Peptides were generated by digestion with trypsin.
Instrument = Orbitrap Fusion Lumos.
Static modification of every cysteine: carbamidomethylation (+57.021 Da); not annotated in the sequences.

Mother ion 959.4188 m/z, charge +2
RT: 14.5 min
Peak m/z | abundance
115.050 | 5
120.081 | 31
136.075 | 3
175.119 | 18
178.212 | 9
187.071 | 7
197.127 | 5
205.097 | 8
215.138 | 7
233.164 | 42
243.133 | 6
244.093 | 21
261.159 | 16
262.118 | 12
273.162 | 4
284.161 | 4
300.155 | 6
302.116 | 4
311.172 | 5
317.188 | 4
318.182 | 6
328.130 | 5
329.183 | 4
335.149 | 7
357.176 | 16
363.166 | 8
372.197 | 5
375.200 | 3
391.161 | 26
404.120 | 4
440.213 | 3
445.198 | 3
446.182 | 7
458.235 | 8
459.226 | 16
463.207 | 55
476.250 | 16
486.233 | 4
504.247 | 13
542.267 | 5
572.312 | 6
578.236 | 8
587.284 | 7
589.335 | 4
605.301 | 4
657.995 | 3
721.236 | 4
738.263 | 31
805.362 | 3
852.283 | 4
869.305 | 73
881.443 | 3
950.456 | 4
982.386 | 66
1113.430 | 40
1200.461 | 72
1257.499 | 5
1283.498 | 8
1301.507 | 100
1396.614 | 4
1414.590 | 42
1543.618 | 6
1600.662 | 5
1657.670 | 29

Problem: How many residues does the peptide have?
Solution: Residues: 16.

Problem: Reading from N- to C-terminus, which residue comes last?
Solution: Residue: arginine (R).

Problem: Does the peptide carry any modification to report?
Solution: Negative.

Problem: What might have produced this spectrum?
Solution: IFGGELTSMIMCDQCR
Chance of being right: 99%

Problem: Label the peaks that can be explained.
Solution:
175.119 y1
335.149 y2
463.207 y3
578.236 y4
738.263 y5
869.305 y6
982.386 y7
1113.430 y8
1200.461 y9
1301.507 y10
1414.590 y11
1543.618 y12
1600.662 y13
1657.670 y14
261.159 b2
318.182 b3
375.200 b4
504.247 b5
445.198 y3-H2O
446.182 y3-NH3
721.236 y5-NH3
852.283 y6-NH3
1283.498 y10-H2O
486.233 b5-H2O
233.164 a2
476.250 a5
115.050 internal GG
187.071 internal GE
197.127 internal LT-H2O
205.097 internal FG
215.138 internal LT
243.133 internal EL
244.093 internal DQ
262.118 internal FGG
300.155 internal GEL
357.176 internal GGEL
391.161 internal FGGE
404.120 internal CDQ
120.081 Imm-F

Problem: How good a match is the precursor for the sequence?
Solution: The computed m/z is 959.4199; the error is therefore -1.2 ppm.

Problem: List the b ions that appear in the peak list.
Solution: b2, b3, b4 and b5.